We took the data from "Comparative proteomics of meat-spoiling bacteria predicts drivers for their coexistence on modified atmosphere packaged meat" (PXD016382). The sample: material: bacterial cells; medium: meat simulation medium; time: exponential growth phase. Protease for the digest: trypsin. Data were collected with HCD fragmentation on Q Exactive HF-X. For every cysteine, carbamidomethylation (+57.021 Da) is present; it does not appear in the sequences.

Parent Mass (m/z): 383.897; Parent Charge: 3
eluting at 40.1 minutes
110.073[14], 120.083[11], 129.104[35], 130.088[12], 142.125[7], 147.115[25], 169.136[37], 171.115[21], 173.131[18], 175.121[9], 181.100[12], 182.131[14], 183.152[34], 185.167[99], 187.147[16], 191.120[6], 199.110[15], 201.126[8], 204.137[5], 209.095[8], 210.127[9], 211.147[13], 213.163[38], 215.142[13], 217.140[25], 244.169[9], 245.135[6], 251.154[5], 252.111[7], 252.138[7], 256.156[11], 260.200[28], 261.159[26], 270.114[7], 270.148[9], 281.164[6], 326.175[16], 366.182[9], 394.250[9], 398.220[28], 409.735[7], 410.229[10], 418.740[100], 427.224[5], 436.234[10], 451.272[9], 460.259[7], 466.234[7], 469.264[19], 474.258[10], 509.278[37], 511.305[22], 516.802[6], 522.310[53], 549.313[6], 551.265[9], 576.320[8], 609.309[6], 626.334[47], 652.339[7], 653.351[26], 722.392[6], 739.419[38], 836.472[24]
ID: VLTPLDIHNK (99%)
Elemental formula: C52H88N14O15; Explained intensity: 65%; Bond coverage: 8 of 9; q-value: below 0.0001; Observed mass: 1148.669 Da; Order taken from the database: V1-L2
What each peak is:
110.073[14] = imm. H, 120.083[11] = unknown, 129.104[35] = y1-H2O, 130.088[12] = y1-NH3, 142.125[7] = unknown, 147.115[25] = y1, 169.136[37] = unknown, 171.115[21] = int(TP-CO), 173.131[18] = unknown, 175.121[9] = unknown, 181.100[12] = int(TP-H2O), 182.131[14] = unknown, 183.152[34] = int(PL-CO), 185.167[99] = a2, 187.147[16] = int(LT-CO), 191.120[6] = unknown, 199.110[15] = int(TP), 201.126[8] = unknown, 204.137[5] = unknown, 209.095[8] = unknown, 210.127[9] = unknown, 211.147[13] = int(PL), 213.163[38] = b2, 215.142[13] = int(LT), 217.140[25] = unknown, 244.169[9] = unknown, 245.135[6] = unknown, 251.154[5] = int(IH), 252.111[7] = int(HN), 252.138[7] = unknown, 256.156[11] = y4^2, 260.200[28] = unknown, 261.159[26] = y2, 270.114[7] = unknown, 270.148[9] = unknown, 281.164[6] = unknown, 326.175[16] = int(PLD), 366.182[9] = int(DIH), 394.250[9] = unknown, 398.220[28] = y3, 409.735[7] = y7-H2O^2, 410.229[10] = y7-NH3^2, 418.740[100] = y7^2, 427.224[5] = int(TPLD), 436.234[10] = unknown, 451.272[9] = unknown, 460.259[7] = y8-H2O^2, 466.234[7] = unknown, 469.264[19] = y8^2, 474.258[10] = unknown, 509.278[37] = unknown, 511.305[22] = y4, 516.802[6] = y9-H2O^2, 522.310[53] = unknown, 549.313[6] = unknown, 551.265[9] = unknown, 576.320[8] = int(PLDIH), 609.309[6] = y5-NH3, 626.334[47] = y5, 652.339[7] = unknown, 653.351[26] = unknown, 722.392[6] = y6-NH3, 739.419[38] = y6, 836.472[24] = y7